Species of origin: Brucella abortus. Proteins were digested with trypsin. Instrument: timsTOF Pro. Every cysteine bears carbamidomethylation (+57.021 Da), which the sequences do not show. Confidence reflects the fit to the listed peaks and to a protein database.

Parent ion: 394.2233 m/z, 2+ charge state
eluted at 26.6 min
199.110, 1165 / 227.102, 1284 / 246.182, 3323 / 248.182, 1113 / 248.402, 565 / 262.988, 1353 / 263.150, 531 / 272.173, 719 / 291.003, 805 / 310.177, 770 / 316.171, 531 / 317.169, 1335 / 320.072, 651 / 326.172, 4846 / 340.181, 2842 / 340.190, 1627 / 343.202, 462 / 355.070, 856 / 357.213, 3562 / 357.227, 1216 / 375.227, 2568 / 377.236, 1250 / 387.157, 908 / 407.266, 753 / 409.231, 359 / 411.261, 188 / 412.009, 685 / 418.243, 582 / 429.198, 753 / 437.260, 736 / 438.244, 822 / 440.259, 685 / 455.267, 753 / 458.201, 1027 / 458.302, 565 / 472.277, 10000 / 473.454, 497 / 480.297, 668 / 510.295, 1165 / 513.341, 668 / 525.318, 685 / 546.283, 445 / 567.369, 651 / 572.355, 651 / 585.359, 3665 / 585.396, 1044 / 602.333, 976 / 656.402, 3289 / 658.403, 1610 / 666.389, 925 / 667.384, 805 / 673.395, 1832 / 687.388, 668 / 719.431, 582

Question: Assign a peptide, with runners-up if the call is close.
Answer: MALPEVK (0.99)

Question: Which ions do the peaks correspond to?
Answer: {"246.182": "y2", "316.171": "b3", "326.172": "int(PEV)", "340.190": "int(LPE)", "357.213": "y3-H2O", "375.227": "y3", "472.277": "y4", "585.359": "y5", "656.402": "y6"}

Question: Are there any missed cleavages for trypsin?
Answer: There are none.

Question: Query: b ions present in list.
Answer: b3.

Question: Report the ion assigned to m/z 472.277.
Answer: m/z 472.277 is y4: the last 4 residues (PEVK), charge 1+.

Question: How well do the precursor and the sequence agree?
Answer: Calculated m/z 394.2228 implies an error of +1.4 ppm.